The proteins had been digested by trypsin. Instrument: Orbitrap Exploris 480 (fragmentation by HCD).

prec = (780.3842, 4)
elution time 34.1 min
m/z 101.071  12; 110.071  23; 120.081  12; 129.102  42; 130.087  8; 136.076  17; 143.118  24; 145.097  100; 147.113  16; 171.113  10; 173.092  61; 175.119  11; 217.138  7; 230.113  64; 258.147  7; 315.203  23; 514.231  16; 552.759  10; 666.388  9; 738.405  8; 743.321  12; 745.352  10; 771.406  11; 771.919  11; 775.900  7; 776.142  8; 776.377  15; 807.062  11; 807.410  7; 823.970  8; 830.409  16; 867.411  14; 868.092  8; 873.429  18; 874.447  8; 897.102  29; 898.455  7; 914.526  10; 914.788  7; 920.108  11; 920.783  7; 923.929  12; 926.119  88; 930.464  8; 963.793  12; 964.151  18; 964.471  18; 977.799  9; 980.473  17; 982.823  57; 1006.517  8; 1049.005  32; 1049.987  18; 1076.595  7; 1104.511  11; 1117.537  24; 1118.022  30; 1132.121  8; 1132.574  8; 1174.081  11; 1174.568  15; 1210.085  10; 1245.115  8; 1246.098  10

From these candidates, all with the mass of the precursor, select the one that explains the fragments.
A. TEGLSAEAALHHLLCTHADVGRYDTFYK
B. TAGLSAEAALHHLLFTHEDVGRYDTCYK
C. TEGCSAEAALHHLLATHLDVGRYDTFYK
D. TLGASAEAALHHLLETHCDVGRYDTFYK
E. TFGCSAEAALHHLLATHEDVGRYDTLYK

B

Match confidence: 99%
Peak annotations: 110.07: immonium H | 120.08: immonium F | 129.10: y1-H2O | 130.09: y1-NH3 | 136.08: immonium Y | 143.12: int. GL-CO | 145.10: a2 | 147.11: y1 | 171.11: int. GL | 173.09: b2 | 230.11: b3 | 258.15: int. GLS | 514.23: y4 | 552.76: y9^2 | 743.32: y12^2 | 745.35: y18^3 | 830.41: y21^3 | 873.43: y22^3 | 897.10: y23^3 | 923.93: y15^2 | 926.12: y24^3 | 963.79: y25^3 | 980.47: y16^2 | 982.82: y26^3 | 1049.01: y17^2 | 1104.51: y9 | 1117.54: y18^2 | 1174.08: y19^2 | 1245.12: y21^2